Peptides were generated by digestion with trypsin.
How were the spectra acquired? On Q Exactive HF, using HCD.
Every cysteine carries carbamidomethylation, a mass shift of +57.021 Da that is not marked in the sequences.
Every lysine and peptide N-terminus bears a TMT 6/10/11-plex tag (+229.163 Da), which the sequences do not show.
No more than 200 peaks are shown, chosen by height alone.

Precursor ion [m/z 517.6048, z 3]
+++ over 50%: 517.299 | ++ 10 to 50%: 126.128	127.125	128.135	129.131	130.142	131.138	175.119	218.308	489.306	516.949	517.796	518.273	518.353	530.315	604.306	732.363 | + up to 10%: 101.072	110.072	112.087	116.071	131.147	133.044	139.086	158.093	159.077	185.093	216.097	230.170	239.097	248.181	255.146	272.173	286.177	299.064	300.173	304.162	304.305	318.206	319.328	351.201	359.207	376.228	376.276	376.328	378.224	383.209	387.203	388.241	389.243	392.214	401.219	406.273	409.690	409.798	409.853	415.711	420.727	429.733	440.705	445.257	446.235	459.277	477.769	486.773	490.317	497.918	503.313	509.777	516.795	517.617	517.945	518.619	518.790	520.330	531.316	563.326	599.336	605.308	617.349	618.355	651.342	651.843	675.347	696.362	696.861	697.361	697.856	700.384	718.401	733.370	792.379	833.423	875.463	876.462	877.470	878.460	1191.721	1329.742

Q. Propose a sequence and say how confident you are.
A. GTAASTTGASASSPR - 99%

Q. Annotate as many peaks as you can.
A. 175.119 (y1) | 272.173 (y2) | 359.207 (y3) | 446.235 (y4) | 604.306 (y6) | 675.347 (y7) | 732.363 (y8) | 833.423 (y9) | 388.241 (b2) | 459.277 (b3) | 530.315 (b4) | 617.349 (b5) | 718.401 (b6) | 876.462 (b8) | 158.093 (y1-NH3) | 255.146 (y2-NH3) | 599.336 (b5-H2O) | 700.384 (b6-H2O) | 216.097 (GAS internal) | 112.087 (immonium R-NH3) | 230.170 (whole tag) | 126.128 (tag reporter) | 127.125 (tag reporter) | 128.135 (tag reporter) | 129.131 (tag reporter) | 130.142 (tag reporter) | 131.138 (tag reporter) | 131.147 (tag reporter) | 531.316 (b4 M+1) | 605.308 (y6 M+1) | 618.355 (b5 M+1) | 733.370 (y8 M+1) | 877.470 (b8 M+1)

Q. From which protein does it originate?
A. Treacher Collins Franceschetti syndrome 1, homolog (Predicted), isoform CRA_a (Tcof1_predicted, A6IXE0), residues 556 to 570 (other genes whose proteins hold it: 1).

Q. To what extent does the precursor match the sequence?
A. Expected m/z 517.6039; deviation +1.7 ppm.

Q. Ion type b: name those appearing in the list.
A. b2, b3, b4, b5, b6 and b8.